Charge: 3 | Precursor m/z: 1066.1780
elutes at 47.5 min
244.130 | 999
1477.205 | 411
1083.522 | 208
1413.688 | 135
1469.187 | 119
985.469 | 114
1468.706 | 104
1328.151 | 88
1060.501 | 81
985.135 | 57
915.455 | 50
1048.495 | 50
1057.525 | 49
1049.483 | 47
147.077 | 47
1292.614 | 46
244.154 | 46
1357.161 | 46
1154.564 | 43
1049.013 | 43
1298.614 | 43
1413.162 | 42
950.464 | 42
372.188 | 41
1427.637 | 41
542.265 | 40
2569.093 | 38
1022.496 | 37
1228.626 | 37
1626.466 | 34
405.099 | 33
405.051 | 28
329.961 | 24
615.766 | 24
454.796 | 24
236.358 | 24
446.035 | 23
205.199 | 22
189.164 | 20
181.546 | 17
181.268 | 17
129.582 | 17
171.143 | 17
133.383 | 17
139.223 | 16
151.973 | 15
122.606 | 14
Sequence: KLAGDMGELALEGAEGQVEGSAPDKEAGNQPQ
Probability correct: 0.90
Next best: none in contention
Chemical formula: C132H214N38O52S | Error: +4.1 ppm | Matched intensity: 71% | Source protein: cAMP-dependent protein kinase inhibitor gamma (PKIG, Q9Y2B9) | Residues: 37-68 | Taxon: Homo sapiens | Neutral mass: 3195.512 Da | Residues whose order the peaks leave open: K1-L9, A10-L11, G13-V18, G20-S21, P23-N29
Ion assignments:
244.130 | 999 (y(2))
1477.205 | 411 (b(30)²⁺)
1083.522 | 208 (y(10))
1413.688 | 135 (n/a)
1469.187 | 119 (y(30)-H2O²⁺)
985.469 | 114 (n/a)
1468.706 | 104 (b(15)-NH3)
1328.151 | 88 (n/a)
1060.501 | 81 (prec-NH3³⁺)
985.135 | 57 (n/a)
915.455 | 50 (b(9))
1048.495 | 50 (b(22)-H2O²⁺)
1057.525 | 49 (b(22)²⁺)
1049.483 | 47 (y(21)²⁺)
147.077 | 47 (y(1))
1292.614 | 46 (n/a)
244.154 | 46 (n/a)
1357.161 | 46 (n/a)
1154.564 | 43 (y(11))
1049.013 | 43 (b(22)-NH3²⁺)
1298.614 | 43 (y(13))
1413.162 | 42 (b(29)²⁺)
950.464 | 42 (n/a)
372.188 | 41 (y(3))
1427.637 | 41 (y(14))
542.265 | 40 (y(10)²⁺)
2569.093 | 38 (n/a)
1022.496 | 37 (n/a)
1228.626 | 37 (b(12))
1626.466 | 34 (n/a)
405.099 | 33 (n/a)
405.051 | 28 (n/a)
329.961 | 24 (n/a)
615.766 | 24 (n/a)
454.796 | 24 (n/a)
236.358 | 24 (n/a)
446.035 | 23 (n/a)
205.199 | 22 (n/a)
189.164 | 20 (n/a)
181.546 | 17 (n/a)
181.268 | 17 (n/a)
129.582 | 17 (n/a)
171.143 | 17 (n/a)
133.383 | 17 (n/a)
139.223 | 16 (n/a)
151.973 | 15 (n/a)
122.606 | 14 (n/a)

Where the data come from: The origin of the sample is Homo sapiens. Fragmentation by HCD.